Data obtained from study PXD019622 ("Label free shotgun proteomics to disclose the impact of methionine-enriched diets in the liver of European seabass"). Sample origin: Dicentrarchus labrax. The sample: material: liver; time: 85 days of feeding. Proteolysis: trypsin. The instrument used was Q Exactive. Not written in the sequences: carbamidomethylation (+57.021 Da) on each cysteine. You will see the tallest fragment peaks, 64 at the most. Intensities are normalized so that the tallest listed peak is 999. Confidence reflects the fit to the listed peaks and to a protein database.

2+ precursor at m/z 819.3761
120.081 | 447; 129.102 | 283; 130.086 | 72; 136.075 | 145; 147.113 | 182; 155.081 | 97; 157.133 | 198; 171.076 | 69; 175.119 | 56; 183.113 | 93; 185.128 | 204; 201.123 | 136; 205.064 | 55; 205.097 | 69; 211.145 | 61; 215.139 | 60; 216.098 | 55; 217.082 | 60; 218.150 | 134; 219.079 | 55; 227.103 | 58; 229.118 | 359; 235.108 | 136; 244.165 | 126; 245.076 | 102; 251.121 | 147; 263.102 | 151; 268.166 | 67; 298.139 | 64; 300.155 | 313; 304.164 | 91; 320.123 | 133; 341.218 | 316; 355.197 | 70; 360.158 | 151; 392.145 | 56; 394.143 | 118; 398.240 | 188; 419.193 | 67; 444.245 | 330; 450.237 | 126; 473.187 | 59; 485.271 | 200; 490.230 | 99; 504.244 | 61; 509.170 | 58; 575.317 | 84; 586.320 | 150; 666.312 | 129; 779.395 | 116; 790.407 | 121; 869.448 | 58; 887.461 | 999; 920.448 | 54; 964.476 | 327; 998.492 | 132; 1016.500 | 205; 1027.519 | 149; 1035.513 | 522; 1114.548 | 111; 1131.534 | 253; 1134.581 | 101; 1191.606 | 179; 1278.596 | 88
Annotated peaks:
- 887.461: y9
- 120.081: imm F
- 229.118: b2
- 341.218: y3
- 129.102: y1-18
- 1131.534: y11
- 1016.500: y10
- 485.271: y5
- 398.240: y4
- 147.113: y1
- 360.158: b3
- 263.102: int. FD
- 586.320: y6
- 201.123: a2
- 235.108: int. FD-28
- 998.492: y10-18
- 244.165: y2
- 790.407: y8
- 394.143: int. DMF
- 245.076: int. DE
- 490.230: int. PGFTS
- 155.081: int. PG
- 1278.596: y12
- 130.086: y1-17
- 205.097: int. GF
- 217.082: int. DE-28
- 227.103: int. EP
- 509.170: int. DMFD
- 869.448: y9-18
- 392.145: int. FDE
Call: LDMFDEPGFTSGPPK
Est. probability: 0.99
PTMs: none
Elemental formula: C74H108N16O24S
Calculated mass: 1636.7443 Da
Mass error: -4.1 ppm
Intensity explained: 55%
Bond coverage: 12 of 14
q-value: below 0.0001
Looks chimeric with: LADFGVAGQLTDTMAK (2+), giving b2 185.128, y2 218.150, b3 300.155, y4 450.237, b5 504.244, y6 666.312, y7 779.395, y9 964.476, y10 1035.513, y11 1134.581, y12 1191.606